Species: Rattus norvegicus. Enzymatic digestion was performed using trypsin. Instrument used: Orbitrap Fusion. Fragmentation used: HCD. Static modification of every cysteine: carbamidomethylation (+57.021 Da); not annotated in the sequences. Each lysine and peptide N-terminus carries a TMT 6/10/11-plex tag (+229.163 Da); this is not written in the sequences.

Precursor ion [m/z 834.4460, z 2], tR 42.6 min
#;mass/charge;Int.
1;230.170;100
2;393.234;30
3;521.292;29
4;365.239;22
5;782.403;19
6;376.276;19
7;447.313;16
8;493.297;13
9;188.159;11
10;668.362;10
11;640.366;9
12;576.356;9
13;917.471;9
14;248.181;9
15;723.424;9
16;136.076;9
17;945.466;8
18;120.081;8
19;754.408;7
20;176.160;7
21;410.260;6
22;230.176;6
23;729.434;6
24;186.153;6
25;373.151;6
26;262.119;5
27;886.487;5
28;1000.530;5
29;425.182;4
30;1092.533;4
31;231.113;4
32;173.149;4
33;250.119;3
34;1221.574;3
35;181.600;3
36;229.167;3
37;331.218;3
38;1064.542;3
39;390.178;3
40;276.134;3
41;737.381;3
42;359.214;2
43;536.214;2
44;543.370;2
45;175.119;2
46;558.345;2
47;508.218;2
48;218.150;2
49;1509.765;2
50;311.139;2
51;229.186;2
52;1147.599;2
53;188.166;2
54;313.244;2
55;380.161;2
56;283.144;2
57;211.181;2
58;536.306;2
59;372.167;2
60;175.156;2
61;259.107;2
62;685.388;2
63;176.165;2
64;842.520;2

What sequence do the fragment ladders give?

The precursor sits at m/z 834.4460 with charge 2+, so the neutral mass is 1666.877 Da.

y series read C-terminus first; origin at water plus a proton (19.018):
y1 376.276: +357.258 = K(+229.16)
y2 447.313: +71.037 = A
y3 576.356: +129.043 = E
y4 723.424: +147.068 = F
y5 886.487: +163.063 = Y
y6 1000.530: +114.043 = N
y7 1147.599: +147.069 = F
Interval from the last y ion to the full peptide (MH+): 520.29 = a gap consistent with Q + Y, after taking off the terminal +229.16

Beginning at a proton (1.007), read the b ions from the N-terminus:
b1 393.234: +392.227 = Y with the terminal +229.16
b2 521.292: +128.058 = Q
b3 668.362: +147.070 = F
b4 782.403: +114.041 = N
b5 945.466: +163.063 = Y
b6 1092.533: +147.067 = F
b7 1221.574: +129.041 = E
Delta (MH+ - H2O - last b): 428.30 = a gap consistent with A + K(+229.16)

The peptide YQFNYFEAK is the match, with a theoretical mass of 1666.876 Da.

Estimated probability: 99%
Interpreted peaks:
376.276,y1
447.313,y2
576.356,y3
723.424,y4
886.487,y5
1000.530,y6
1147.599,y7
393.234,b1
521.292,b2
668.362,b3
782.403,b4
945.466,b5
1092.533,b6
1221.574,b7
558.345,y3-18
365.239,a1
493.297,a2
640.366,a3
754.408,a4
917.471,a5
1064.542,a6
262.119,internal-FN
276.134,internal-QF
283.144,internal-YF-28
311.139,internal-YF
390.178,internal-QFN
425.182,internal-FNY
120.081,F immonium
136.076,Y immonium
230.170,cleaved tag